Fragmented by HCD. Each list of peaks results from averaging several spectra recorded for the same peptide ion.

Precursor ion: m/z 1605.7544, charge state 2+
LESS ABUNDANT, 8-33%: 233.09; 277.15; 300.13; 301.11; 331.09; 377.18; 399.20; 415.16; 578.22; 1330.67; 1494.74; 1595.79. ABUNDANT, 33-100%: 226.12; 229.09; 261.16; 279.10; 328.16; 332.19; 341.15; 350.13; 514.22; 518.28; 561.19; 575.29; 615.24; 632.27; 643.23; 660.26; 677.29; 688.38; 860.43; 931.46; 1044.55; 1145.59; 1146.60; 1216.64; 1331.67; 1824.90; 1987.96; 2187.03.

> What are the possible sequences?
YDANNVYLAAQYTQTYN(+0.98)ATLAGDLGWANK
Reliability: secure
Next best: n/a

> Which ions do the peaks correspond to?
229.09,int NN
261.16,y2
277.15,int YL
279.10,b2
300.13,int ANN
301.11,int DAN
328.16,int NNV
332.19,y3
350.13,b3
377.18,int NVY
399.20,int ANNV
415.16,int DANN
518.28,y4
561.19,b5-NH3
575.29,y5
578.22,b5
660.26,b6-NH3
677.29,b6
688.38,y6
860.43,y8
931.46,y9
1044.55,y10
1145.59,y11
1146.60,y11 isotope
1216.64,y12
1331.67,y13
1494.74,y14
1595.79,y15
1824.90,y17
1987.96,y18
2187.03,y20

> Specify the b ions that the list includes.
b2, b3, b5 and b6.

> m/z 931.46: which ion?
The peak at m/z 931.46 is the ion y9, which here means the last 9 residues (AGDLGWANK), charge 1+.